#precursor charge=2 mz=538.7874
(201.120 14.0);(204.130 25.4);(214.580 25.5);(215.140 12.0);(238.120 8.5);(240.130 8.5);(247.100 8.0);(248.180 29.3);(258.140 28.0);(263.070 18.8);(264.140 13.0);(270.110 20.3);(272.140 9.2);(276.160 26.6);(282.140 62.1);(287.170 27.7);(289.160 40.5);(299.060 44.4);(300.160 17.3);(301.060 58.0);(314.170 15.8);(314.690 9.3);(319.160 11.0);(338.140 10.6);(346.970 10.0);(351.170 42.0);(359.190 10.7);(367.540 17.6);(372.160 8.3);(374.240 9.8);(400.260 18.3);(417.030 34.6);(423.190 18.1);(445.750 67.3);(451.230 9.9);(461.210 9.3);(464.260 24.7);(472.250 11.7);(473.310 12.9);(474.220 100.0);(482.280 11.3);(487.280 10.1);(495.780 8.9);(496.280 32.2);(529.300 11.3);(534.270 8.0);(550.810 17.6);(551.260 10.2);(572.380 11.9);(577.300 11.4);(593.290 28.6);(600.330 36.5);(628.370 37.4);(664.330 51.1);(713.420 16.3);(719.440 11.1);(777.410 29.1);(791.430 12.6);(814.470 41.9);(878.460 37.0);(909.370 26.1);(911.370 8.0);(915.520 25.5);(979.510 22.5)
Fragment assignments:
y(3) +M[+15.9949]GK	351.170
y(4) +I	464.260
y(5) +E	593.290
y(6) +A	664.330
y(7) +L	777.410
y(8) +T	878.460
y(9) +T	979.510
b(3) +PTT	300.160
y(3)-CH4SO	287.170
y(5)-CH4SO	529.300
y(6)-CH4SO	600.330
y(7)-CH4SO	713.420
b(3)-H2O	282.140
internal LAE	314.170
Best candidate: PTTLAEIM[+15.9949]GK 99%
Mods: oxidation on M8; Calculated mass: 1075.5583 Da; Matched intensity: 29%; Backbone bonds with an ion: 7 of 9; Observed mass: 1075.560 Da

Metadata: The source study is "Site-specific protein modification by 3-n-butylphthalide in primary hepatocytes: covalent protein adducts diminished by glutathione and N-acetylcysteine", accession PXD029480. This one is from Rattus norvegicus. Enzyme used for proteolysis: trypsin. Instrument for these spectra: Q Exactive HF-X.